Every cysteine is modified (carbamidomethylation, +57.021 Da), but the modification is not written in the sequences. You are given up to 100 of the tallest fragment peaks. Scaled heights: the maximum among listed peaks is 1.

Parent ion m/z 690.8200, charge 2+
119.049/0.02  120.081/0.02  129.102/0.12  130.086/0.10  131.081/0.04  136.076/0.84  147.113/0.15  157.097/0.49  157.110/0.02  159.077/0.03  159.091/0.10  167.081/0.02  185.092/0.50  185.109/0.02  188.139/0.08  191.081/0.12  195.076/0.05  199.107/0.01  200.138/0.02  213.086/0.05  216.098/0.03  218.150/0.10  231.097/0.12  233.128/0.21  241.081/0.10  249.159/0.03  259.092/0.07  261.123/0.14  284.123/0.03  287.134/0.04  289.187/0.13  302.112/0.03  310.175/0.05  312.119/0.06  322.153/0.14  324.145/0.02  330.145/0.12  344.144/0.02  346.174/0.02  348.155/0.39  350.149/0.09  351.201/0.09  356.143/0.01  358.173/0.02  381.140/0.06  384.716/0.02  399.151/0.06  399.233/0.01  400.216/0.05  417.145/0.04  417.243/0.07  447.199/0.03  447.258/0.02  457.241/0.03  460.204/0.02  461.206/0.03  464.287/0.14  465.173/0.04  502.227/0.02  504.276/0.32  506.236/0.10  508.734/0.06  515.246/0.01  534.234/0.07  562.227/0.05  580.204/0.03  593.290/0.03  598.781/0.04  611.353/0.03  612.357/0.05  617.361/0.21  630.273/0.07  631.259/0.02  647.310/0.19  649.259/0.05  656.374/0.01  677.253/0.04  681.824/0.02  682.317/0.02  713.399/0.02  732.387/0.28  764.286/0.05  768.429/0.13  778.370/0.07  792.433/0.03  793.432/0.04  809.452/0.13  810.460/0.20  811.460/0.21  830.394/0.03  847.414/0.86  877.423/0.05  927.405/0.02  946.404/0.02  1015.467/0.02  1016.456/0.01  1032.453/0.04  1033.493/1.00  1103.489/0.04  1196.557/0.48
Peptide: SPYWDDISQAAK
Reliability: fairly confident
Theoretical neutral mass: 1379.6357 Da | Mass error: -7.5 ppm | Matched intensity: 74% | From protein: CaM kinase-like vesicle-associated protein (CAMKV, Q8NCB2) | Residues: 249-260 | Species: Homo sapiens | Order not fixed by the main ion series: none
What each peak is: y1-H2O 129.10; y1-NH3 130.09; imm. Y 136.08; y1 147.11; a2 157.10; imm. W 159.09; b2-H2O 167.08; b2 185.09; y2-H2O 200.14; internal SQ 216.10; y2 218.15; internal PY-CO 233.13; internal PY 261.12; internal SQA 287.13; y3 289.19; internal WD 302.11; internal YW-CO 322.15; b3-H2O 330.15; internal DDI 344.14; b3 348.16; internal YW 350.15; internal SQAA 358.17; y4-H2O 399.23; y4-NH3 400.22; y4 417.24; internal PYW 447.20; internal YWD 465.17; y5 504.28; a4 506.24; y9-NH3(2+) 508.73; b4 534.23; internal PYWD 562.23; internal YWDD 580.20; y10(2+) 598.78; y6 617.36; y11(2+) 647.31; b5 649.26; internal PYWDD 677.25; precursor-H2O(2+) 681.82; precursor-NH3(2+) 682.32; y7 732.39; b6 764.29; y8-NH3 830.39; y8 847.41; y9 1033.49; y10 1196.56

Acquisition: The sample originates from Homo sapiens. Fragmentation method: HCD.